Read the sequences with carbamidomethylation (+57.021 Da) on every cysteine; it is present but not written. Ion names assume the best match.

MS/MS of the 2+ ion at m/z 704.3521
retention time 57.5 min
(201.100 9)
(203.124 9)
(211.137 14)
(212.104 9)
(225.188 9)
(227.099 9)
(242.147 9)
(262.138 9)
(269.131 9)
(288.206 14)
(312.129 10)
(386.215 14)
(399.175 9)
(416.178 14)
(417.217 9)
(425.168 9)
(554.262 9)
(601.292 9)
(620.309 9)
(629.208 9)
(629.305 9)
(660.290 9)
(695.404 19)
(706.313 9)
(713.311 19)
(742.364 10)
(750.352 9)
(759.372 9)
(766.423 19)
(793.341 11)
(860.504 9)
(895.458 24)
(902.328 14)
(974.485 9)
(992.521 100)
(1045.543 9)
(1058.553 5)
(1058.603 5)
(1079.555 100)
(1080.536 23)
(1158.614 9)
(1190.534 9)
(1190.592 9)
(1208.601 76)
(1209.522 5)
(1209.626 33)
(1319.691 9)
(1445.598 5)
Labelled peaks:
- 288.206: y2
- 416.178: b4
- 695.404: y5
- 713.311: b7
- 766.423: y6
- 895.458: y7
- 992.521: y8
- 1079.555: y9
- 1190.592: y10-H2O
- 1208.601: y10
Suggested sequence: AQESPEAMIYLR
Estimated confidence: 99%
Modifications: none | Precursor error: +2.3 ppm | Intensity explained: 50% | Neutral mass: 1406.690 Da | Stretches of unproven order: A1-Q2, M8-Y10, L11-R12

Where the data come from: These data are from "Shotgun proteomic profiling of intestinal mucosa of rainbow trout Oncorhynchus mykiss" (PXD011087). The biological material was derived from Oncorhynchus mykiss. Proteins were cut into peptides with trypsin. Recorded on TripleTOF 5600.